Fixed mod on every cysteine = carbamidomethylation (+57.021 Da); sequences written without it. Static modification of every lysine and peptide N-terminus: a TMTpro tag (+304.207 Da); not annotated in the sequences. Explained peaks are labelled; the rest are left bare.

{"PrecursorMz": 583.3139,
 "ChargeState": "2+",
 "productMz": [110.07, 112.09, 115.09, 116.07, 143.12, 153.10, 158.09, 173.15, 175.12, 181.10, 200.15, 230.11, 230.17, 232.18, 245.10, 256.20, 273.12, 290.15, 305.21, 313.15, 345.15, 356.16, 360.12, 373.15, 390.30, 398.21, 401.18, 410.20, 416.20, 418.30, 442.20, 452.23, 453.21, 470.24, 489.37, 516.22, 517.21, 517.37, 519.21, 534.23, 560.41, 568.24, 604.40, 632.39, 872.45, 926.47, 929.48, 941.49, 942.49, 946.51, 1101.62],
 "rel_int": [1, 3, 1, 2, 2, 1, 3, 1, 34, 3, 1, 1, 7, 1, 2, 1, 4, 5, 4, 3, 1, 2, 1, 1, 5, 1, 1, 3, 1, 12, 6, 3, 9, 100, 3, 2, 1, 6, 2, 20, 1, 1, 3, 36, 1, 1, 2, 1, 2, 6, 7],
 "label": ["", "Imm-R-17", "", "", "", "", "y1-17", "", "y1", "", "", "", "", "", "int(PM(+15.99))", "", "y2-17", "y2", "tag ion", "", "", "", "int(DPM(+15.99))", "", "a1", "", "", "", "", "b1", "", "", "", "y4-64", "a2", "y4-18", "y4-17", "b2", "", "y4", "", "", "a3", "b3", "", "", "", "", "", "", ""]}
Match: LVDPM(+15.99)DR 0.98
Formula: C43[13C]7H85N11[15N]2O16S
Calculated mass: 1164.6133 Da
Error: -0.1 ppm
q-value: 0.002
Observed mass: 1164.613 Da
Order not fixed by the main ion series: P4-M5

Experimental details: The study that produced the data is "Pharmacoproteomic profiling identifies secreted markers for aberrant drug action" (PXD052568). The sample analysed here came from Homo sapiens. Sample details: strain: HepaRG. The protease here was trypsin.